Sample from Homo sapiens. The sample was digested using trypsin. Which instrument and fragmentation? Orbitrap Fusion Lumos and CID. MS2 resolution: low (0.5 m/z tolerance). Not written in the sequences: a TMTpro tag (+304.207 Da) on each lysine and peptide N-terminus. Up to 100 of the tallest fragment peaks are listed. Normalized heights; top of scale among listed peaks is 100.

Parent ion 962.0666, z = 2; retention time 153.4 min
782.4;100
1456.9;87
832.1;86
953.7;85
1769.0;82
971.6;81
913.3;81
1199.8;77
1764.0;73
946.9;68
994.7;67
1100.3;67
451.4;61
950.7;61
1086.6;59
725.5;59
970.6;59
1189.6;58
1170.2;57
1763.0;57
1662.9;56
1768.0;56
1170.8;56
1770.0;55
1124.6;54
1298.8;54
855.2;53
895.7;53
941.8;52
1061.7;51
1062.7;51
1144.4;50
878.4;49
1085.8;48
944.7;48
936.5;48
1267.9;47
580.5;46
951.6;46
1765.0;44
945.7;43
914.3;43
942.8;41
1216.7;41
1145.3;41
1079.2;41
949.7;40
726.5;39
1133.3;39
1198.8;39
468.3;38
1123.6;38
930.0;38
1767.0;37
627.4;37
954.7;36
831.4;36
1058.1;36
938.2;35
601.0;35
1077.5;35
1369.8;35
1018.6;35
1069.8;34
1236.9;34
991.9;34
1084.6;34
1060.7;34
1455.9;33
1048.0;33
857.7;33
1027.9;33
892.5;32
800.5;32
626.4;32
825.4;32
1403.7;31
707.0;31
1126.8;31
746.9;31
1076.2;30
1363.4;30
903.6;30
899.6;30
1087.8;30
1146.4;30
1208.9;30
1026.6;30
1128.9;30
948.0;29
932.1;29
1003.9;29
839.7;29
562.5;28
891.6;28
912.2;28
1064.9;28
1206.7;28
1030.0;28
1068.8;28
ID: YSAVLDAVIASAGLLR
ID confidence: very likely, 90%
Modifications: only the fixed ones | Theoretical neutral mass: 1922.1162 Da | Error: +1.3 ppm | Intensity explained: 11% | Backbone bonds with an ion: 8 of 15 | Protein match: 28S rRNA (cytosine-C(5))-methyltransferase (NSUN5, Q96P11) | Residues: 46-61 | Residues whose order the peaks leave open: S2-A3, A10-R16
Fragment assignments: y8 = 800.5 | y9 = 899.6 | y10 = 970.6 | y11 = 1085.8 | y12 = 1198.8 | y15 = 1455.9 | b1 = 468.3 | b3 = 626.4 | b4 = 725.5 | b8 = 1123.6 | b9 = 1236.9 | y11-NH3 = 1068.8 | a9 = 1208.9